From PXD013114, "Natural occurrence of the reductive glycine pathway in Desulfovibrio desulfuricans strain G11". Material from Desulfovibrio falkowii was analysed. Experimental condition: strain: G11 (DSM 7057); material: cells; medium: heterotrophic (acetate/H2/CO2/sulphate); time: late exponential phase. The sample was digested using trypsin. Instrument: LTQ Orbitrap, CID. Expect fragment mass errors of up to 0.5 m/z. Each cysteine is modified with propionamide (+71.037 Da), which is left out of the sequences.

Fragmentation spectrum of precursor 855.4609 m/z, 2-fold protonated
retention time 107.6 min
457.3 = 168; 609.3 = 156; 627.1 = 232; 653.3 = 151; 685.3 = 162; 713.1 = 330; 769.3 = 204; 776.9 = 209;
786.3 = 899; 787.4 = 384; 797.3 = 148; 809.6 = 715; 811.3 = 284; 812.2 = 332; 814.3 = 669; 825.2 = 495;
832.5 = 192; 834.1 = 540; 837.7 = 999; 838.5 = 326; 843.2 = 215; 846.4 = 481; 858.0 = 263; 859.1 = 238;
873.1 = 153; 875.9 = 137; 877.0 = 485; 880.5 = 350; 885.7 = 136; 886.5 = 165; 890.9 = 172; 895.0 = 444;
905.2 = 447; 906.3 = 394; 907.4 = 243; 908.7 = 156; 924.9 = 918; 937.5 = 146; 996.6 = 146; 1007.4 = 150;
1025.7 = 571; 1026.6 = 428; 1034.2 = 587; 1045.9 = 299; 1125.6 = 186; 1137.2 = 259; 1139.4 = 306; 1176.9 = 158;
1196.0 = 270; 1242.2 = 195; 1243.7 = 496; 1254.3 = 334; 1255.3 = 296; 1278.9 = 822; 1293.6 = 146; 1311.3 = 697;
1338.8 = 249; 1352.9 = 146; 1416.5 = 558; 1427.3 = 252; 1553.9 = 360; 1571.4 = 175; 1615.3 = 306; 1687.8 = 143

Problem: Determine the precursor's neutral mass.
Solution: Applying (m/z − 1.00728) × 2 yields 1708.907 Da.

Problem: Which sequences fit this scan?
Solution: TALIGGAQLVTGNGYFK (high, 99%)

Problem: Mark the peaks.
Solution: {"y6": 685.3, "y14^2+": 713.1, "y7": 786.3, "y7 iso1": 787.4, "a9": 797.3, "b9": 825.2, "precursor-18^2+": 846.4, "b11-18": 1007.4, "y12": 1254.3, "y12 iso1": 1255.3, "y13": 1311.3, "b15": 1416.5}

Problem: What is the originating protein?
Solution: DUF4440 domain-containing protein (Defa_25720, A0ABQ0EB93), residues 88 to 104.

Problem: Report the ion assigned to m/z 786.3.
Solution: The annotation at m/z 786.3 is y7, which stands for the last 7 residues (TGNGYFK), charge 1+.

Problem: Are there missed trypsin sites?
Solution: No missed sites.